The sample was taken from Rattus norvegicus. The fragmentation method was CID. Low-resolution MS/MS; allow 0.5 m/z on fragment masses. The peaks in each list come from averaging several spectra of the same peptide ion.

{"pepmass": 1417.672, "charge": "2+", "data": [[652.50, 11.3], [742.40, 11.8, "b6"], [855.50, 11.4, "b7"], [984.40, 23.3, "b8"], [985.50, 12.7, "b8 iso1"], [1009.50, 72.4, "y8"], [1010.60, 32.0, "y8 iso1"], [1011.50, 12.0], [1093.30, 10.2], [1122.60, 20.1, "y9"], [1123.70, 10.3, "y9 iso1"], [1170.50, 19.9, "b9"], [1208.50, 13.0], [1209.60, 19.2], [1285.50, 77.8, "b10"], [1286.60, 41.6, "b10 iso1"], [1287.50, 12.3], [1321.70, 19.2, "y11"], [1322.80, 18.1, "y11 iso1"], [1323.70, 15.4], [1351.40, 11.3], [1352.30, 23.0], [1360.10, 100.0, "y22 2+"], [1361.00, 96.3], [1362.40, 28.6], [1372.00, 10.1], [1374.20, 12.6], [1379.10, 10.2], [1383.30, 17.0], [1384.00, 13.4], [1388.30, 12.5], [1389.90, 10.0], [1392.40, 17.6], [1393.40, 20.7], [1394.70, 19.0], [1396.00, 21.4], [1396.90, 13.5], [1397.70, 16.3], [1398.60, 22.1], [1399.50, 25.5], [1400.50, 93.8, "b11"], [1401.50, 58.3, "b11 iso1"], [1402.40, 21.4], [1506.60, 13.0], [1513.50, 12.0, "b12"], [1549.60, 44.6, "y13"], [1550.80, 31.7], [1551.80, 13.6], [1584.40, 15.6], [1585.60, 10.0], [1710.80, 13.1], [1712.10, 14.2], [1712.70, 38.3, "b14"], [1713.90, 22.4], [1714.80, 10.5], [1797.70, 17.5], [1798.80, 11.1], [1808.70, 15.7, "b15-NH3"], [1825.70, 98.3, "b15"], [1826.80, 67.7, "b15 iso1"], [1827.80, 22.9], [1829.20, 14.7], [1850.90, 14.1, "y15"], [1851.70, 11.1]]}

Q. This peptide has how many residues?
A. It has 23 residues.

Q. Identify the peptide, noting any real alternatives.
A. DRDPEEIEWDDLAQLPFLTMC[Carbamidomethyl]IK 0.99